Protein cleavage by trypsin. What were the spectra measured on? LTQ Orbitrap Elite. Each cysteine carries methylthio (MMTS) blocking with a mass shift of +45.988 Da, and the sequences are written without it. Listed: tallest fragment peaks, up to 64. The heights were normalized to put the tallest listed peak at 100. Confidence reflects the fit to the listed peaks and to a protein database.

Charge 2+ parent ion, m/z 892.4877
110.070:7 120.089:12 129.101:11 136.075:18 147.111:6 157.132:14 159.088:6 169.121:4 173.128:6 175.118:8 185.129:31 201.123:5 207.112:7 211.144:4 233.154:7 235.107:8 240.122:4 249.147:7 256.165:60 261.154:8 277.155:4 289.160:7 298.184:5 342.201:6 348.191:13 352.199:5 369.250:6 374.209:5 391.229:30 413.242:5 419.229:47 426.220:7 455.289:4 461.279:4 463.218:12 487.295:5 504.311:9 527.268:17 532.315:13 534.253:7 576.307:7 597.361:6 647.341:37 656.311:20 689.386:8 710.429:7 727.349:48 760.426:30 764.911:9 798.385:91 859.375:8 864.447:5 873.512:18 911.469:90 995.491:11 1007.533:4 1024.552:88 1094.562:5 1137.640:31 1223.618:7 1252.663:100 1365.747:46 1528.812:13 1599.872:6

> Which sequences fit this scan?
ALAYIDILLAAETHNR (almost certain)

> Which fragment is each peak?
110.070 → imm H
136.075 → imm Y
157.132 → a2
175.118 → y1
185.129 → b2
207.112 → internal AY-28
235.107 → internal AY
256.165 → b3
277.155 → internal YI
289.160 → y2
342.201 → internal IDI
348.191 → internal LAY
369.250 → internal LLAA
419.229 → b4
426.220 → y3
455.289 → internal IDIL
461.279 → internal LAYI
463.218 → internal AYID
527.268 → y4
532.315 → b5
647.341 → b6
656.311 → y5
727.349 → y6
760.426 → b7
764.911 → y13^2
798.385 → y7
873.512 → b8
911.469 → y8
1007.533 → y9-17
1024.552 → y9
1137.640 → y10
1252.663 → y11
1365.747 → y12
1528.812 → y13

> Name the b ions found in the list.
b2, b3, b4, b5, b6, b7 and b8.

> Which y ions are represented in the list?
y1, y2, y3, y4, y5, y6, y7, y8, y9, y10, y11, y12 and y13.